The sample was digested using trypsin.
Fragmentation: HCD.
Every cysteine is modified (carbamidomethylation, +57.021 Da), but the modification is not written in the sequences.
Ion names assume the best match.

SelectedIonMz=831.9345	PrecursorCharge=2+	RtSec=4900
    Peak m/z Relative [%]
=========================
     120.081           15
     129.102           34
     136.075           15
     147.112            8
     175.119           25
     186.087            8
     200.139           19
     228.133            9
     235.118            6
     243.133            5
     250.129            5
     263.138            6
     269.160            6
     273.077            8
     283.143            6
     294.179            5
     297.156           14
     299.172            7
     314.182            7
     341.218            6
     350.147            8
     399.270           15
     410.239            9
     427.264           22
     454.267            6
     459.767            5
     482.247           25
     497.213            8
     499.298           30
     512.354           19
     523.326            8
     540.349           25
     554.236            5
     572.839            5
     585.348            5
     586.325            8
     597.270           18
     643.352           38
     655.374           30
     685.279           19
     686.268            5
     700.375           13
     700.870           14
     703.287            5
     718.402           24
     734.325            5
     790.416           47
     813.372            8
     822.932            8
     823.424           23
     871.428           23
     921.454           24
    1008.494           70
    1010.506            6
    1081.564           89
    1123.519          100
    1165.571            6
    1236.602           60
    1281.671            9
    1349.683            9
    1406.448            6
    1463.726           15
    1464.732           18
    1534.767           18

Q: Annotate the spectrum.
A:
y1 +R	175.119
y5	499.298
y6 +S	586.325
y7 +G	643.352
y8 +F	790.416
y9 +M	921.454
y10 +S	1008.494
y11 +D	1123.519
y12 +L	1236.602
y13 +L	1349.683
y14 +N	1463.726
y15 +A	1534.767
b2 +KA	200.139
b3 +N	314.182
b4 +L	427.264
b5 +L	540.349
b6 +D	655.374
b3-NH3	297.156
b4-NH3	410.239
b5-NH3	523.326
a4	399.270
a5	512.354
parent-H2O^2	822.932
parent-NH3^2	823.424
internal AN	186.087
internal NL	228.133
internal ANL	299.172
internal NLL	341.218
immonium F	120.081
y14 iso1	1464.732

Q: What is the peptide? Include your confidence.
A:
1. KANLLDSMFGSPGGLR, 0.99

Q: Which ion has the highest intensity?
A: The ion at m/z 1123.519 is y11, corresponding to the last 11 residues (DSMFGSPGGLR), charge 1+.

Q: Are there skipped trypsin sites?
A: 1, located after K1.

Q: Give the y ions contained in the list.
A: y1, y5, y6, y7, y8, y9, y10, y11, y12, y13, y14 and y15.